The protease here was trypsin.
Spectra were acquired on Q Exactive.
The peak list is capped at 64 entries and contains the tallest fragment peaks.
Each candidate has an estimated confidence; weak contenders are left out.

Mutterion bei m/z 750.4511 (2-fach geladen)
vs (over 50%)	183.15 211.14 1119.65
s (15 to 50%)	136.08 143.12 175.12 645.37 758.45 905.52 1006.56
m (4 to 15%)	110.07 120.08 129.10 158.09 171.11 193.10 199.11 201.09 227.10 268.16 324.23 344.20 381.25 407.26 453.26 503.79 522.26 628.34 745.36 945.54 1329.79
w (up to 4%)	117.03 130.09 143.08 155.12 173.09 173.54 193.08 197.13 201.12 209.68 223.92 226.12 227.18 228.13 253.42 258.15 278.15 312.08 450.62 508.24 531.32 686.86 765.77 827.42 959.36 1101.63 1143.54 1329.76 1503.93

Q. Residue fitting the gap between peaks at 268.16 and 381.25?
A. The gap amounts to 113.09; the matching residue is leucine or isoleucine (L/I) at residue mass 113.08.

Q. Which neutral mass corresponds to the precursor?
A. Mass (neutral) 1498.888 Da, computed as (m/z − 1.00728) × 2.

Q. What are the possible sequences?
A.
1. GIPILTFINKLDR | 99%

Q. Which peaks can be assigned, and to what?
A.
ion	m/z
y1	175.12
y4	531.32
y5	645.37
y6	758.45
y7	905.52
y7++	453.26
y8	1006.56
y8++	503.79
y9	1119.65
y11	1329.79
b2	171.11
b3	268.16
b4	381.25
y1-NH3	158.09
y5-NH3	628.34
a2	143.12
internal-IP-CO	183.15
internal-IP	211.14
internal-IL	227.18
internal-IN	228.13
internal-IPI	324.23
imm(F)	120.08